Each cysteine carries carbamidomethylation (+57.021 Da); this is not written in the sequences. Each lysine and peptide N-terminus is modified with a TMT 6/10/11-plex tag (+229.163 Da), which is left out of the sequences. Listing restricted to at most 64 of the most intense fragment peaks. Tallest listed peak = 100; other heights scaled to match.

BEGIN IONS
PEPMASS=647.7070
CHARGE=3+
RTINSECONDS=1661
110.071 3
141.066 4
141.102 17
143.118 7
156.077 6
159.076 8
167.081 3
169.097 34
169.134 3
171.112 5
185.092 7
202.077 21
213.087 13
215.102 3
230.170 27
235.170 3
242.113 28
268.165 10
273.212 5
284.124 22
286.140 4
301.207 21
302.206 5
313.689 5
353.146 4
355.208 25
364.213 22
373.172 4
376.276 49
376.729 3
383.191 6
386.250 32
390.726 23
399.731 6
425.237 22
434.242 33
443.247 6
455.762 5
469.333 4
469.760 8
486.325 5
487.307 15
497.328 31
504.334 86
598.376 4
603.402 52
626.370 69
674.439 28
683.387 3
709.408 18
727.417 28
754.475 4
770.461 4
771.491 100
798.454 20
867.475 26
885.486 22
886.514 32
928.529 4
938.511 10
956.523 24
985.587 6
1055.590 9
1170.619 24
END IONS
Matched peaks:
internal AS-18 141.07
internal PA-28 141.10
internal AV-28 143.12
internal AS 159.08
internal PA 169.10
internal AV 171.11
internal DP-28 185.09
internal DP 213.09
internal VD 215.10
whole tag 230.17
internal PAV 268.17
a1 273.21
internal DPA 284.12
internal AVD 286.14
b1 301.21
y3(2+) 302.21
internal SAVD 373.17
y1 376.28
internal AVDP 383.19
y5(2+) 386.25
a3 469.33
y2-18 486.33
y2-17 487.31
b3 497.33
y2 504.33
a4 598.38
y3 603.40
b4 626.37
y4 674.44
b5-18 709.41
b5 727.42
a6 770.46
y5 771.49
b6 798.45
b7-18 867.48
b7 885.49
y6 886.51
a8 928.53
b8-18 938.51
b8 956.52
y7 985.59
b9 1055.59
b10 1170.62
Peptide candidates:
* APVETASAVDPAVQK - very strong
Modifications: only the fixed ones | Chemical formula: C80[13C]8H147N19[15N]2O27 | Theoretical neutral mass: 1940.0984 Da | Intensity explained: 79% | Backbone bonds with an ion: 13 of 14 | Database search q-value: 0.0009 | Observed mass: 1940.099 Da | Peptide ends: one end was not made by the enzyme | Stretches of unproven order: P2-V3

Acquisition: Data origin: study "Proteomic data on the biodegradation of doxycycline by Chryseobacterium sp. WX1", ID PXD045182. The sample analysed here came from Chryseobacterium sp. P567. Recorded for this sample: strain: WX1; material: cells; time: 24 h; medium: doxycycline degradation medium. Proteins were cut into peptides with trypsin. Fragmentation by HCD; spectra measured on Orbitrap Exploris 480.